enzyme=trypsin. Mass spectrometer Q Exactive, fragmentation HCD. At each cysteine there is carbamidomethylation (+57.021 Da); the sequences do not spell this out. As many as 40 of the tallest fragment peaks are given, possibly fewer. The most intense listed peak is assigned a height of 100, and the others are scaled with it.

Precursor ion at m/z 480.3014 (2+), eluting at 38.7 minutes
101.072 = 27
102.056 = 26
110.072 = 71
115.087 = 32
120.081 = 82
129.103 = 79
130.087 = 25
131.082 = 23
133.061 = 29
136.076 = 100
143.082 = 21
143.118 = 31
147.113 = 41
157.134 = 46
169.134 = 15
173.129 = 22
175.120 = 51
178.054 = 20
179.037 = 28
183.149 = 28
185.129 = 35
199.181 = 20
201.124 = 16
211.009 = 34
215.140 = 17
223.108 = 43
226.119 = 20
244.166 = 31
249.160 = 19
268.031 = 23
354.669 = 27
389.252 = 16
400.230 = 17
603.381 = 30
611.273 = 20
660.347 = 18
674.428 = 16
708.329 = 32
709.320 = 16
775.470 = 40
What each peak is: 175.120 y1 | 389.252 y3 | 603.381 y5 | 674.428 y6 | 775.470 y7 | 185.129 b2 | 157.134 a2
First choice: LATATIITR
Certainty: 99%
Formula: C42H78N12O13; Monoisotopic mass: 958.5811 Da; Error: +7.4 ppm; Explained intensity: 18%; Backbone bonds with an ion: 5 of 8; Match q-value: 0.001; Residues the ladder does not order: L1-A2, T5-I6, I7-T8